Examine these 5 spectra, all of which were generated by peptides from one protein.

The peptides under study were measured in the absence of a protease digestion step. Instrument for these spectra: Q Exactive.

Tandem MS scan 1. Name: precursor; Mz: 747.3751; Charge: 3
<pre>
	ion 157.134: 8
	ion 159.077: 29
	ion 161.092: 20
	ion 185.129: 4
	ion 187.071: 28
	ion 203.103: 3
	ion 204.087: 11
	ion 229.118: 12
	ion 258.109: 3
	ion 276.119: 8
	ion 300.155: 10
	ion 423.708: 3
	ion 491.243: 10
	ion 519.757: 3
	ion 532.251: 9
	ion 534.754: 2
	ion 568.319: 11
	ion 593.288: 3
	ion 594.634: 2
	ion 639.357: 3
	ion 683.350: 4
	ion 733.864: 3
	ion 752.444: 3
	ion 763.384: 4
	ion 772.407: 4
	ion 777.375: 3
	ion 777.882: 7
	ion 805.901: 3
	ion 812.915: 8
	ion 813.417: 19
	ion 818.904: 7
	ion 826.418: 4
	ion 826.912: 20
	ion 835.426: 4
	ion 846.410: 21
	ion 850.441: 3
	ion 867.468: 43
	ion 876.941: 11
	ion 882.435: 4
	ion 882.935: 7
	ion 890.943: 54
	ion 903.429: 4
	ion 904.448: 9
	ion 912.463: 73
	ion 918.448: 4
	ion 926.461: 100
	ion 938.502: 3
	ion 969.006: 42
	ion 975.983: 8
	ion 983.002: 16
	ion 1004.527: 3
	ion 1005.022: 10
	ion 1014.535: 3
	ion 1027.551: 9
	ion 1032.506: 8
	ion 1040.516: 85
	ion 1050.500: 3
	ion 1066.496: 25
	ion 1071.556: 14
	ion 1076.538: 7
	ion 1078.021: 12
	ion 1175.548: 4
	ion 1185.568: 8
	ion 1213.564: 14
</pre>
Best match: YPRDISNYGFPRSVQAIDAA
P(correct): 0.99
Identified fragments: [(157.134, "AI-CO internal"), (159.077, "DA-CO internal"), (161.092, "y2"), (185.129, "AI internal"), (187.071, "DA internal"), (229.118, "DI internal"), (258.109, "y3-H2O"), (276.119, "y3"), (300.155, "AID internal"), (423.708, "b7^2"), (532.251, "b4"), (568.319, "PRSVQ internal"), (639.357, "PRSVQA internal"), (683.350, "PRDISN internal"), (733.864, "b12^2"), (777.375, "b13^2"), (826.912, "b14^2"), (846.410, "b7"), (882.435, "b15-NH3^2"), (882.935, "b15-NH3^2 iso1"), (890.943, "b15^2"), (926.461, "b16^2"), (983.002, "b17^2"), (1027.551, "y10"), (1040.516, "b18^2"), (1066.496, "b9"), (1185.568, "a10"), (1213.564, "b10")]

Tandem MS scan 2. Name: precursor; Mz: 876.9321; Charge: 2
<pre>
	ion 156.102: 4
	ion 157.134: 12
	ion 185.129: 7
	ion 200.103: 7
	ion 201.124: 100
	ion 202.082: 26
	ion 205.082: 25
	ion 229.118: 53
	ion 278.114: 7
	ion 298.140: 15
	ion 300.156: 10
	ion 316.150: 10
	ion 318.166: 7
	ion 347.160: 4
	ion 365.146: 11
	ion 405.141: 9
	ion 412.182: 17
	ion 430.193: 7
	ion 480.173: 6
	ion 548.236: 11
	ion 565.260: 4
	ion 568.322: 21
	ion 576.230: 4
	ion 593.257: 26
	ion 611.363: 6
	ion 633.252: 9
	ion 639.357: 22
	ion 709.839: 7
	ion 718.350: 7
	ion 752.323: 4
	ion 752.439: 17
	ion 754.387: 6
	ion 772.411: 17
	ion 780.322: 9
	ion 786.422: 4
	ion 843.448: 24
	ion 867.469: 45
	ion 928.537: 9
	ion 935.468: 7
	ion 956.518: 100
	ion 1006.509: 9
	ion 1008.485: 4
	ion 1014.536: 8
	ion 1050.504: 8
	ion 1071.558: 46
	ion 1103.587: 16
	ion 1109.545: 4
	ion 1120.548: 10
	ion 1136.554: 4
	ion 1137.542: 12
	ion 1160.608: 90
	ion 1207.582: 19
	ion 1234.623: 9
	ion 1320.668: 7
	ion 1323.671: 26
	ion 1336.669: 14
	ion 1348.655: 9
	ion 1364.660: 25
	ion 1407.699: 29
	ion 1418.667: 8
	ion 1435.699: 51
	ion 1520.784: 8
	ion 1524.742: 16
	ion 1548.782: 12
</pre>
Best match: DISNYGFPRSVQAIDA
P(correct): 0.99
Identified fragments: [(157.134, "AI-CO internal"), (185.129, "AI internal"), (200.103, "QA internal"), (201.124, "a2"), (202.082, "SN internal"), (205.082, "y2"), (229.118, "b2"), (278.114, "NY internal"), (298.140, "b3-H2O"), (300.156, "y3-H2O"), (316.150, "b3"), (318.166, "y3"), (365.146, "SNY internal"), (412.182, "b4-H2O"), (430.193, "b4"), (565.260, "a5"), (568.322, "PRSVQ internal"), (576.230, "b5-NH3"), (593.257, "b5"), (633.252, "b6-NH3"), (639.357, "PRSVQA internal"), (709.839, "b13-NH3^2"), (718.350, "b13^2"), (780.322, "b7-NH3"), (956.518, "y9"), (1050.504, "b9"), (1103.587, "y10"), (1109.545, "a10"), (1137.542, "b10"), (1160.608, "y11"), (1323.671, "y12"), (1336.669, "a12"), (1364.660, "b12"), (1407.699, "a13"), (1418.667, "b13-NH3"), (1435.699, "b13"), (1520.784, "a14"), (1524.742, "y14"), (1548.782, "b14")]

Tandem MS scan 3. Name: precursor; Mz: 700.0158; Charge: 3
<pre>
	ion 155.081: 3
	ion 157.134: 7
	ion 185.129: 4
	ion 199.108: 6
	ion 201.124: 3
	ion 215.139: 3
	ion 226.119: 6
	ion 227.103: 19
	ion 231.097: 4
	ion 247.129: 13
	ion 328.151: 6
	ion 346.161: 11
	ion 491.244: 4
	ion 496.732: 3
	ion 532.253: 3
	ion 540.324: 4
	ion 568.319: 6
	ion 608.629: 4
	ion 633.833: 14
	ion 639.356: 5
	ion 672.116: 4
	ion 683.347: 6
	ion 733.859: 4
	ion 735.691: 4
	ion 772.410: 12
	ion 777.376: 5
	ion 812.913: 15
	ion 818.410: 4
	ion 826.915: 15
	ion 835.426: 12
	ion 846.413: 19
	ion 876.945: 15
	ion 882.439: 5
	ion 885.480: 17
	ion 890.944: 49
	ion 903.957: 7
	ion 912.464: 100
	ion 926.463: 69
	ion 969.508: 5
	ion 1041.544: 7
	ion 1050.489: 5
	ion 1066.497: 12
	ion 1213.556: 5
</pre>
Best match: YPRDISNYGFPRSVQAID
P(correct): 0.99
Identified fragments: [(157.134, "AI-CO internal"), (185.129, "AI internal"), (201.124, "IS internal"), (247.129, "y2"), (496.732, "b8-NH3^2"), (532.253, "b4"), (568.319, "PRSVQ internal"), (639.356, "PRSVQA internal"), (683.347, "PRDISN internal"), (733.859, "b12^2"), (777.376, "b13^2"), (826.915, "b14^2"), (846.413, "b7"), (885.480, "y8"), (890.944, "b15^2"), (926.463, "b16^2"), (1066.497, "b9"), (1213.556, "b10")]

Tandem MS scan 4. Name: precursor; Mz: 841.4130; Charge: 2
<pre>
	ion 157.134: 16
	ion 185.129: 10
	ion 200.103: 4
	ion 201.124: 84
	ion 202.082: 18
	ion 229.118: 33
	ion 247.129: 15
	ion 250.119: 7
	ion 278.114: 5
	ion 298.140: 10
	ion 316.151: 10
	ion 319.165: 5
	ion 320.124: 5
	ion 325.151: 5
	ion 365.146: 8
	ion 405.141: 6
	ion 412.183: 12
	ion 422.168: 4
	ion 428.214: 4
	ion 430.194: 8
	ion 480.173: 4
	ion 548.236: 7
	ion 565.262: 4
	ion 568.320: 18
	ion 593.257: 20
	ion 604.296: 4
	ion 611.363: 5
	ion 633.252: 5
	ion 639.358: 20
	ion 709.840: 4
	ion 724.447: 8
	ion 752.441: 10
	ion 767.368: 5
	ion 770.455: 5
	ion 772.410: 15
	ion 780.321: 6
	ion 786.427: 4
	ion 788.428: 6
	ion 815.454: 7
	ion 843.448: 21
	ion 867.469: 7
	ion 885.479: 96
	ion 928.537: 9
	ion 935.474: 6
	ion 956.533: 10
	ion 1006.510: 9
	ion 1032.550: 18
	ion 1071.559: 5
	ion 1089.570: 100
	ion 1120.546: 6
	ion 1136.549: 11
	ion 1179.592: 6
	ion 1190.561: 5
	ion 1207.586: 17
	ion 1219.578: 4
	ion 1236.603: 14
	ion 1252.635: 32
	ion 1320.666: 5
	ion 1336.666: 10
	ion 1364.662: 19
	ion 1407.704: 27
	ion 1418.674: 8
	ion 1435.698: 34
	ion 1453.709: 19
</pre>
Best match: DISNYGFPRSVQAID
P(correct): 0.99
Identified fragments: [(157.134, "AI-CO internal"), (185.129, "AI internal"), (200.103, "QA internal"), (201.124, "a2"), (202.082, "SN internal"), (229.118, "b2"), (247.129, "y2"), (250.119, "NY-CO internal"), (278.114, "NY internal"), (298.140, "b3-H2O"), (316.151, "b3"), (365.146, "SNY internal"), (412.183, "b4-H2O"), (422.168, "SNYG internal"), (428.214, "y4-H2O"), (430.194, "b4"), (565.262, "a5"), (568.320, "PRSVQ internal"), (593.257, "b5"), (633.252, "b6-NH3"), (639.358, "PRSVQA internal"), (709.840, "b13-NH3^2"), (780.321, "b7-NH3"), (788.428, "y7"), (867.469, "y8-H2O"), (885.479, "y8"), (1032.550, "y9"), (1071.559, "y10-H2O"), (1089.570, "y10"), (1219.578, "b11-NH3"), (1236.603, "b11"), (1252.635, "y11"), (1336.666, "a12"), (1364.662, "b12"), (1407.704, "a13"), (1418.674, "b13-NH3"), (1435.698, "b13"), (1453.709, "y13")]

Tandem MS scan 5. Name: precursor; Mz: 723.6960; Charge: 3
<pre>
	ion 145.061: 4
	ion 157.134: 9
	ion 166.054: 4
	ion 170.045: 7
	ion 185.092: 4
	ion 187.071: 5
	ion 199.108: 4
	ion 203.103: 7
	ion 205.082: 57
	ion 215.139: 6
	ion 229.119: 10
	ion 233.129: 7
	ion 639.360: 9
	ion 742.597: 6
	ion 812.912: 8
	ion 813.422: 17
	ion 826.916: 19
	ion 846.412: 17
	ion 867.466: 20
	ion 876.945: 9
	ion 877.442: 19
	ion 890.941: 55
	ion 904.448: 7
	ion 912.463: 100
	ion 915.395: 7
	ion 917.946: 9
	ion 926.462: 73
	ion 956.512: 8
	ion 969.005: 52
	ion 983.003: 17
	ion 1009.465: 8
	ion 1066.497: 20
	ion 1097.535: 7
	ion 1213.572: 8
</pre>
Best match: YPRDISNYGFPRSVQAIDA
P(correct): 0.99
Identified fragments: [(187.071, "y2-H2O"), (205.082, "y2"), (229.119, "DI internal"), (233.129, "a2"), (639.360, "PRSVQA internal"), (826.916, "b14^2"), (846.412, "b7"), (890.941, "b15^2"), (917.946, "b16-NH3^2"), (926.462, "b16^2"), (956.512, "y9"), (983.003, "b17^2"), (1009.465, "b8"), (1066.497, "b9"), (1213.572, "b10")]

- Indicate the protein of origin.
  Neutrophil collagenase (Mmp8, O70138, Mus musculus).

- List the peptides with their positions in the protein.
  YPRDISNYGFPRSVQAID (361-378), YPRDISNYGFPRSVQAIDA (361-379), YPRDISNYGFPRSVQAIDAA (361-380), DISNYGFPRSVQAID (364-378), DISNYGFPRSVQAIDA (364-379).

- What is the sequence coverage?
  20 of its 465 residues (4%).